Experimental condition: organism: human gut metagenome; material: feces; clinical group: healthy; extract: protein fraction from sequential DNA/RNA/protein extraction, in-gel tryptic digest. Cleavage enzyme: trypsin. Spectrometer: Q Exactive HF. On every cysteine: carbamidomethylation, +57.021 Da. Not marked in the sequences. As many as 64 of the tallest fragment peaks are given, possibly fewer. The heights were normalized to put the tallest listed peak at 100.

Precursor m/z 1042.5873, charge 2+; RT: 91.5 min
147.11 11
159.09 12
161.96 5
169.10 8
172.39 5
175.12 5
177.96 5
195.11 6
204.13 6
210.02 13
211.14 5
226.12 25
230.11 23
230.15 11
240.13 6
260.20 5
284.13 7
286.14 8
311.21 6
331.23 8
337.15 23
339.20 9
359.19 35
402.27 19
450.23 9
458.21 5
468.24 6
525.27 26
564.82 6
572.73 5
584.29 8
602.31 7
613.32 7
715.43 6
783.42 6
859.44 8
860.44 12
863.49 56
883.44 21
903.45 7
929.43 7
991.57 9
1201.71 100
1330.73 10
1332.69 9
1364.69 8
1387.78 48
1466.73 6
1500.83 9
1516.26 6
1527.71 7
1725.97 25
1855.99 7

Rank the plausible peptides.
TKEPGALGEPLYLDVVAALK
Assignment confidence: high, 99%

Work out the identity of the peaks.
147.11 (y1), 211.14 (int(PL)), 226.12 (int(PGA)), 230.15 (b2), 260.20 (y2), 284.13 (int(EPG)), 331.23 (y3), 339.20 (int(PGAL)), 359.19 (b3), 402.27 (y4), 525.27 (int(PGALGE)), 715.43 (y7), 783.42 (b15-H2O++), 863.49 (y17++), 883.44 (b9), 991.57 (y9), 1201.71 (y11), 1387.78 (y13), 1466.73 (b14-H2O), 1725.97 (y17)

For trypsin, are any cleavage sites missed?
1 in total, after K2.

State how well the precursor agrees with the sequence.
Calculation gives m/z 1042.5855, hence an error of +1.7 ppm.

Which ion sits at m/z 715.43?
m/z: 715.43 | Ion: y7 | Description: the last 7 residues (DVVAALK), charge 1+

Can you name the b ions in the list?
b2, b3 and b9.